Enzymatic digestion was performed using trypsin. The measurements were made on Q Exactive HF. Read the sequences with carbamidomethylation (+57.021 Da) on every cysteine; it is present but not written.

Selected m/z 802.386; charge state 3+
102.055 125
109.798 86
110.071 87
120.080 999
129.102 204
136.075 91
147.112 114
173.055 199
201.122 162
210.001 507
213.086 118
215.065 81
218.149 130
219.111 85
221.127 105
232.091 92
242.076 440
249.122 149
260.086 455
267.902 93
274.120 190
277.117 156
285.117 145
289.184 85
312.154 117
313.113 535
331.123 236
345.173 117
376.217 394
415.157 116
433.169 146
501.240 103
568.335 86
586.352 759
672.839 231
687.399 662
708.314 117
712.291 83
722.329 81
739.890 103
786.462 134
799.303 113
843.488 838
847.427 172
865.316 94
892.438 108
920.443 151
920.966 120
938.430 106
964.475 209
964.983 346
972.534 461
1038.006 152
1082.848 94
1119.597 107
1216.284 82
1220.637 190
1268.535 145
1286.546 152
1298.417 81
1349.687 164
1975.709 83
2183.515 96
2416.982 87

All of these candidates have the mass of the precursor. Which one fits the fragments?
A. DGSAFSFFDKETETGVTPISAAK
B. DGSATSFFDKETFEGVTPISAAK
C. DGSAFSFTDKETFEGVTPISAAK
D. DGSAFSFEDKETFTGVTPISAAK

Option C. How many b and y ions does each candidate match? 16 for A, 17 for B, 21 for C and 16 for D.

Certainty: high
Explained peaks: 102.055 Imm-E, 120.080 Imm-F, 129.102 y1-18, 147.112 y1, 173.055 b2, 201.122 y2-17, 218.149 y2, 219.111 int. AF, 221.127 int. FT-28, 232.091 a3, 242.076 b3-18, 249.122 int. FT, 260.086 b3, 277.117 int. FE, 289.184 y3, 313.113 b4-18, 331.123 b4, 345.173 int. TDK, 376.217 y4, 568.335 y6-18, 586.352 y6, 687.399 y7, 712.291 b7, 786.462 y8, 843.488 y9, 847.427 y16^2, 920.966 y17^2, 964.475 y18^2, 964.983 y18^2 iso1, 972.534 y10, 1038.006 y19^2, 1119.597 y11, 1220.637 y12, 1268.535 b12-18, 1286.546 b12, 1349.687 y13